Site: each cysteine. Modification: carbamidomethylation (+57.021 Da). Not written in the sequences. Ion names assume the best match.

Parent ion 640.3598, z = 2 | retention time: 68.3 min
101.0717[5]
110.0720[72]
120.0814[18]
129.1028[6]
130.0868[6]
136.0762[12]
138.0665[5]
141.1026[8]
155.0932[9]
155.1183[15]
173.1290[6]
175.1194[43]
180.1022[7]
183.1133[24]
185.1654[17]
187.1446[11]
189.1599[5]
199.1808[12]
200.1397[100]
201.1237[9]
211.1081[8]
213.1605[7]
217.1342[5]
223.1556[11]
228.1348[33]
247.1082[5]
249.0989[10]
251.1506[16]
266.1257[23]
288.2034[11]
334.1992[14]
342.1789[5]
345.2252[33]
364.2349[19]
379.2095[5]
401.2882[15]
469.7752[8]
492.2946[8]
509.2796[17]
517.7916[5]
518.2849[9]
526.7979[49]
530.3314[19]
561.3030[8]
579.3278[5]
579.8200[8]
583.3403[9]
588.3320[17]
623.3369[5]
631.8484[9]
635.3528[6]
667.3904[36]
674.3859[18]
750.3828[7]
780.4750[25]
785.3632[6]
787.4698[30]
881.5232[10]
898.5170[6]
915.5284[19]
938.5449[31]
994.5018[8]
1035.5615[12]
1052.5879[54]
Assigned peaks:
ion	m/z
y1	175.12
y2	288.20
y3	401.29
y4	530.33
y5	667.39
y5++	334.20
y6	780.48
y7	881.52
y8	938.54
y8++	469.78
y9	1052.59
y9++	526.80
y10++	583.34
b2	228.13
b3	342.18
y9-NH3	1035.56
y9-H2O++	517.79
y9-NH3++	518.28
b2-NH3	211.11
a2	200.14
precursor-NH3++	631.85
int LH-CO	223.16
int LH	251.15
H immonium	110.07
Leading candidate: NLNGTLHELLR, 99%
Mods: none
Monoisotopic mass: 1278.7044 Da
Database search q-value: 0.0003
Probable second peptide in the scan: LIHQLLTDIGR/2 at m/z 639.88, with y3 345.23, b3 364.23, b4 492.29, y5 561.30, y6 674.39, y7 787.47, y8 915.53

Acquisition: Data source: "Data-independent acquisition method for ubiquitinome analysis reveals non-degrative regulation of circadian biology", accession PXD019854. The material is from Homo sapiens. Sample details: strain: U2OS; material: cells; treatment: MG132 (proteasome inhibitor); dose: 10 µM; time: 4 h; medium: DMEM with 10% fetal bovine serum; extract: diGly (K-ε-GG) antibody enrichment; fraction: pool P2. For digestion, trypsin was used. Instrument: Q Exactive, HCD.